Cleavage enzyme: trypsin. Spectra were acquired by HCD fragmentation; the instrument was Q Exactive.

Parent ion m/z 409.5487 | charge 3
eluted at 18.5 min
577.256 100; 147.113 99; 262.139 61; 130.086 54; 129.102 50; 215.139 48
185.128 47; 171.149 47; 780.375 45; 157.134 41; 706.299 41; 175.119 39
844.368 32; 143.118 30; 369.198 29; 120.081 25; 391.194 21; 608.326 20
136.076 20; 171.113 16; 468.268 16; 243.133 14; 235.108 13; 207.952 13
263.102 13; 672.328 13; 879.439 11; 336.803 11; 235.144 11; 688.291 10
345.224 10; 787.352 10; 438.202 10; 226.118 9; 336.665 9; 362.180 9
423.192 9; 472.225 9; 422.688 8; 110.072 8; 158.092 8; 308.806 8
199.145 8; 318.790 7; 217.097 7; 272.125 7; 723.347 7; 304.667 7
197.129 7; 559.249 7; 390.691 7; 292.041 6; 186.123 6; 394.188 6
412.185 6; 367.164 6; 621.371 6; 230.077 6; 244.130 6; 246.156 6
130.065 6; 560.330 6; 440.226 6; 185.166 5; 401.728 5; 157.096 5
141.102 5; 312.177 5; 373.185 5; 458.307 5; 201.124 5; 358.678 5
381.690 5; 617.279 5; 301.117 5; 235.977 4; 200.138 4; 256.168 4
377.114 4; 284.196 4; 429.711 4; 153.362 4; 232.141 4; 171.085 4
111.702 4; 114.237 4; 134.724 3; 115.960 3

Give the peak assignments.
- 175.119: y1 +R
- 312.177: y2 +H
- 369.198: y3 +G
- 468.268: y4 +V
- 672.328: y6 +GM(+15.99)
- 336.665: y6++
- 787.352: y7 +N(+0.98)
- 844.368: y8 +G
- 422.688: y8++
- 472.225: y9++ +V
- 185.128: b2 +LA
- 284.196: b3 +V
- 158.092: y1-NH3
- 608.326: y6-CH4SO
- 304.667: y6-CH4SO++
- 723.347: y7-CH4SO
- 780.375: y8-CH4SO
- 390.691: y8-CH4SO++
- 879.439: y9-CH4SO
- 440.226: y9-CH4SO++
- 157.134: a2
- 230.077: int GN(+0.98)G
- 272.125: int VGN(+0.98)
- 377.114: int GN(+0.98)GM(+15.99)
- 110.072: Imm-H
- 423.192: y8++ isotope

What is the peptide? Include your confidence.
LAVVGN(+0.98)GM(+15.99)VGHR (prob. 0.99)

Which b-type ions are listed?
b2 and b3.